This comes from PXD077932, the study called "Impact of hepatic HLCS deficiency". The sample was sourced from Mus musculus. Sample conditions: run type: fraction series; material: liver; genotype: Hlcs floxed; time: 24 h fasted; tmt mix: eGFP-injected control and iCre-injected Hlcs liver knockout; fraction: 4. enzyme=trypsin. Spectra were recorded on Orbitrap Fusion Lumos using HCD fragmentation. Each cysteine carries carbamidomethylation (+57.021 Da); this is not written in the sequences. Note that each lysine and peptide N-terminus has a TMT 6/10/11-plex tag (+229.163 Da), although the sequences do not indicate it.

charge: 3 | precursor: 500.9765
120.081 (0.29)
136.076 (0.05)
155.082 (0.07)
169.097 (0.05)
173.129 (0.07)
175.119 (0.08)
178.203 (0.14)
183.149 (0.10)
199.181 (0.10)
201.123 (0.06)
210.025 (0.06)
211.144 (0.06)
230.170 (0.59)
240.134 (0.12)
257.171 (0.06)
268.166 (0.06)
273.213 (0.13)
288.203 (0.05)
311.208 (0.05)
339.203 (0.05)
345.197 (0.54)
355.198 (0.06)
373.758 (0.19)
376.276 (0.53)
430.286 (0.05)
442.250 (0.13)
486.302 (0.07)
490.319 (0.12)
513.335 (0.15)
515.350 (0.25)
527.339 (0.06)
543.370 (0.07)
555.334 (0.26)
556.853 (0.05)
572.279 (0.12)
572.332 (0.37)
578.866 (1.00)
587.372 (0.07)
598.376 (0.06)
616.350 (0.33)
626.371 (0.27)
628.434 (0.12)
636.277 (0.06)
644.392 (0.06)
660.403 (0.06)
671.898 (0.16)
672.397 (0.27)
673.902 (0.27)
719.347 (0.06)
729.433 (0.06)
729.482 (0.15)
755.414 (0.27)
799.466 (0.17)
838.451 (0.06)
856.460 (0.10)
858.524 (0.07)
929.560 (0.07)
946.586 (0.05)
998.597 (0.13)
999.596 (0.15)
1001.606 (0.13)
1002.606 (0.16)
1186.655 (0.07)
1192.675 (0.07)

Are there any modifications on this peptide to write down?
No reportable modification.

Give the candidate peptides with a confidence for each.
1) DPLAETIRK (confidence 99%)

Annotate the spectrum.
int. PL-CO	183.149
int. PL	211.144
intact tag	230.170
b1	345.197
y4++	373.758
y1	376.276
b2	442.250
y2-NH3	515.350
a3	527.339
b3	555.334
y8++	578.866
a4	598.376
b4	626.371
y3-NH3	628.434
y4-NH3	729.482
b5	755.414
b6-H2O	838.451
b6	856.460
y5-NH3	858.524
y6-NH3	929.560
y6	946.586

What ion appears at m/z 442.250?
The ion b2 accounts for m/z 442.250: the first 2 residues (DP), charge 1+.